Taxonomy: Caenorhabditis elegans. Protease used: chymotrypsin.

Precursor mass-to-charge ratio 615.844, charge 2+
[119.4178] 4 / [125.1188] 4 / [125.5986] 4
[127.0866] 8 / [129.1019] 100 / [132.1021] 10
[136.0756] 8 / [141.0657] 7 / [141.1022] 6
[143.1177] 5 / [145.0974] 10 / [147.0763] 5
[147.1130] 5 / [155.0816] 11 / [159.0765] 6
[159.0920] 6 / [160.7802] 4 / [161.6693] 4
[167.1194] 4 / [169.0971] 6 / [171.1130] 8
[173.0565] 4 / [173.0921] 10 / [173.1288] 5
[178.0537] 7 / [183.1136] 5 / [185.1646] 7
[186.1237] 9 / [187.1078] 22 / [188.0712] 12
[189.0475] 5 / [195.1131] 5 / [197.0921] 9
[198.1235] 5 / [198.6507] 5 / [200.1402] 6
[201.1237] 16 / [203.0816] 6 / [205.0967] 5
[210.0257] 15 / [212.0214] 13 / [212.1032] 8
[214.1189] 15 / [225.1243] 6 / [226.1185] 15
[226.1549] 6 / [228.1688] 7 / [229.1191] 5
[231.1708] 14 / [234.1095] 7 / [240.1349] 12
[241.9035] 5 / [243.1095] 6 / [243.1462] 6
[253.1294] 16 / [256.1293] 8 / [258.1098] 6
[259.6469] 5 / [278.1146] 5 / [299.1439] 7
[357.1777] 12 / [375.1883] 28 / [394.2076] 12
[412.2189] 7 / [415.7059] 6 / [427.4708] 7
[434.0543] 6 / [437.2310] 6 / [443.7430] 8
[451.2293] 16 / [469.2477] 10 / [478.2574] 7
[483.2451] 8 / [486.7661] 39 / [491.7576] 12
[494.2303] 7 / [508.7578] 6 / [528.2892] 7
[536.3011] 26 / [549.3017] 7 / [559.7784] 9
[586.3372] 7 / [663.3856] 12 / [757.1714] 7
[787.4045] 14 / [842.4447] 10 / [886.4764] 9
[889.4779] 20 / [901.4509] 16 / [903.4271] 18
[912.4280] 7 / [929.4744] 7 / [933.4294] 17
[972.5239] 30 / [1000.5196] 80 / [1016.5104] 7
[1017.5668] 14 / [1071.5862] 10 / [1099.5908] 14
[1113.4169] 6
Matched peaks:
132.1021,y1
231.1708,y2
889.4779,y8
1017.5668,y9
214.1189,b2
842.4447,b7
929.4744,b8
1000.5196,b9
1099.5908,b10
197.0921,b2-NH3
412.2189,b4-NH3
491.7576,b9-H2O²⁺
186.1237,a2
972.5239,a9
1071.5862,a10
Interpretation: VNKSRQESAVL [99%]
Modifications: none
Molecular formula: C51H91N17O18
Theoretical neutral mass: 1229.6728 Da
Cleavages seen: 6 of 10
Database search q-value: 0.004
Measured neutral mass: 1229.673 Da
Order taken from the database: V1-N2, S4-E7